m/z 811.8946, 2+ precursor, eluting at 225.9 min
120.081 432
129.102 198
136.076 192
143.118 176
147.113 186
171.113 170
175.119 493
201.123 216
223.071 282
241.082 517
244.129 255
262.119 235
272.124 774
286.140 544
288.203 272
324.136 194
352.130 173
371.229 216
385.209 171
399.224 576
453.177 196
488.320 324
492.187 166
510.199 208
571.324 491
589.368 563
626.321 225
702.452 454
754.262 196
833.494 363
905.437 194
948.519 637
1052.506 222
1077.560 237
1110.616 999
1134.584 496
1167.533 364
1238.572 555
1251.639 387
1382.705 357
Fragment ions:
147.113 → y1 +K
905.437 → y8
1052.506 → y9 +F
1167.533 → y10 +D
1238.572 → y11 +A
272.124 → b3 +DGV
385.209 → b4 +I
129.102 → y1-H2O
244.129 → a3
399.224 → VIAD internal
120.081 → Imm-F
Best match: DGVIADFDAAEQMLK - 90%
Modified residues: none
Chemical formula: C70H111N17O25S
Mass error: +5.5 ppm
Matched intensity: 28%
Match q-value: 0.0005
Stretches of unproven order: D1-V3, D8-L14

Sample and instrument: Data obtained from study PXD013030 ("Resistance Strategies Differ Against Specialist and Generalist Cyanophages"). Sample conditions: organism: Synechococcus; treatment: cyanophage infection. enzyme=trypsin. Fragmentation: HCD; instrument: Q Exactive.